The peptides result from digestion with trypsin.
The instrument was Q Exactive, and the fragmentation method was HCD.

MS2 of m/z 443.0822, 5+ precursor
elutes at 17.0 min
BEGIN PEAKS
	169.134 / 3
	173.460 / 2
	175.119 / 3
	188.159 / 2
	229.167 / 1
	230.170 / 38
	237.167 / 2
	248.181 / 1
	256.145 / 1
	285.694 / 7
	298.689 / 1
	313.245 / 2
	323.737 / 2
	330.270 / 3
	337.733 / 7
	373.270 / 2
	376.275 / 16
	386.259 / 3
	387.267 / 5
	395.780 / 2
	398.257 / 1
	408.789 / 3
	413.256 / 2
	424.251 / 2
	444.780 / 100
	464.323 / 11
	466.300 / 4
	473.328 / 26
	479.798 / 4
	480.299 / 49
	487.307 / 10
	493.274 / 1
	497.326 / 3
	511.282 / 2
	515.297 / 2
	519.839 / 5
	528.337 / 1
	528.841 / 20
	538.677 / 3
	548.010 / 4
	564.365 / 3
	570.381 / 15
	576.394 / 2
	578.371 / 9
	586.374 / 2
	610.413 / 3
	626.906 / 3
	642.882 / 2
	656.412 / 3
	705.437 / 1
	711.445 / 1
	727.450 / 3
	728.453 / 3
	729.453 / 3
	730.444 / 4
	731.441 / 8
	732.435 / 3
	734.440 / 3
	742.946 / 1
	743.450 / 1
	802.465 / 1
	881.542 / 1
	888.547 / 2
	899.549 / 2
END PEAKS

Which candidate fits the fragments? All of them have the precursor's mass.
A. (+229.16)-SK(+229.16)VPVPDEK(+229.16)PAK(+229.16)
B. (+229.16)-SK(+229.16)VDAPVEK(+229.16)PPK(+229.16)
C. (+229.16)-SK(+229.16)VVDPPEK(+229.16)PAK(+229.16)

Option B, (+229.16)-SK(+229.16)VDAPVEK(+229.16)PPK(+229.16).

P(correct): 0.99
Identified fragments:
tag ion: 230.170
y2^2: 237.167
y3^2: 285.694
b2^2: 337.733
y1: 376.275
b3^2: 387.267
b4^2: 444.780
y4^2: 464.323
y2: 473.328
b5^2: 480.299
int EK(+229.16): 487.307
y5-18^2: 519.839
y5^2: 528.841
b9^3: 548.010
y3: 570.381
int VEK(+229.16): 586.374
y7^2: 626.906
b8^2: 642.882
b4: 888.547